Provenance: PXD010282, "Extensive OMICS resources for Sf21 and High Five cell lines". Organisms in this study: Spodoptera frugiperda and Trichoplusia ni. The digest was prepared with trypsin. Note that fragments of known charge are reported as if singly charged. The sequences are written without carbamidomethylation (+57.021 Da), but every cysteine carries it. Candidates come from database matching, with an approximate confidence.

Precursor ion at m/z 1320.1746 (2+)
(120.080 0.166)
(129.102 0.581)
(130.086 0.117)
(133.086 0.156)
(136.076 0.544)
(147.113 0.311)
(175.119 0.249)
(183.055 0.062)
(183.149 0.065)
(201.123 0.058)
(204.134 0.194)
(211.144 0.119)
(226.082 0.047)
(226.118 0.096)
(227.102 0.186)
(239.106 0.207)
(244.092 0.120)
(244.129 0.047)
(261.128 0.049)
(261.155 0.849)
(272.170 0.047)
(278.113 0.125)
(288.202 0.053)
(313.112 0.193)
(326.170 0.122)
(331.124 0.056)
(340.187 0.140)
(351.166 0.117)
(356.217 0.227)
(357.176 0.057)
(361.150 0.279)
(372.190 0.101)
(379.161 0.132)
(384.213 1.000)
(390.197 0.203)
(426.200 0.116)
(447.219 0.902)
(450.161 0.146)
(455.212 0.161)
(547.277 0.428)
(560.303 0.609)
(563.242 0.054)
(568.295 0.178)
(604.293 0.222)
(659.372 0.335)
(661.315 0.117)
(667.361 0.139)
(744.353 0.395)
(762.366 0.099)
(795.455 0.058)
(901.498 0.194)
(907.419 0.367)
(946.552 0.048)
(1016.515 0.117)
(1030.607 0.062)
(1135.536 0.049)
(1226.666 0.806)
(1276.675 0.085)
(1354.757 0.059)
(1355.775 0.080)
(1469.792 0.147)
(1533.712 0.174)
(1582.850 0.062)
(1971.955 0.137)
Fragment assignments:
147.113	y1 +K
204.134	y2 +G
261.155	y3 +G
390.197	y4 +E
447.219	y5 +G
560.303	y6 +L
659.372	y7 +V
901.498	y9 +EI
1226.666	y12 +PID
1354.757	y13 +K
1469.792	y14 +D
201.123	b2 +LS
129.102	y1-H2O
130.086	y1-NH3
244.129	y3-NH3
372.190	y4-H2O
183.149	PI-CO internal
211.144	PI internal
226.082	GEG-H2O internal
244.092	GEG internal
278.113	YGG internal
326.170	PID internal
357.176	LGEG internal
379.161	YGGT internal
455.212	PIDE internal
568.295	PIDEI internal
667.361	PIDEIV internal
136.076	imm. Y
Assignment: LSAIYGGTYMLDKPIDEIVLGEGGK
Chance of being right: 0.90
Molecular formula: C119H191N27O38S | Error: -8.2 ppm | Share of listed intensity explained: 55% | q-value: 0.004 | Observed mass: 2638.335 Da